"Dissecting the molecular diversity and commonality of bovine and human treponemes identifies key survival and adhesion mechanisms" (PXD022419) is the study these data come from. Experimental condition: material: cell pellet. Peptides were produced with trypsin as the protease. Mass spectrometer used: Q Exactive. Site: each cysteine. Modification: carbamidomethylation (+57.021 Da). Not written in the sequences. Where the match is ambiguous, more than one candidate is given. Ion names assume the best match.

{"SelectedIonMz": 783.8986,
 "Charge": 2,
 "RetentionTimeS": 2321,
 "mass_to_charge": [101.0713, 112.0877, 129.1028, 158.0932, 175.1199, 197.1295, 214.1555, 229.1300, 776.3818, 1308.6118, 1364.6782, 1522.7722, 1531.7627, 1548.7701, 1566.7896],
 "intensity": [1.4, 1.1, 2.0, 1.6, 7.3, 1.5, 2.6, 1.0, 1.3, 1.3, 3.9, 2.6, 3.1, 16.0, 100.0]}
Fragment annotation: a1 at 101.0713, Imm-R-NH3 at 112.0877, y1-NH3 at 158.0932, y1 at 175.1199, a2 at 214.1555, y2-NH3 at 229.1300, y13-NH3 at 1308.6118, p at 1566.7896
Candidates:
#1 QLNGSIETQAASVAR, carrying a sodium ion in place of a proton (+21.982 Da) at an undetermined site | 0.40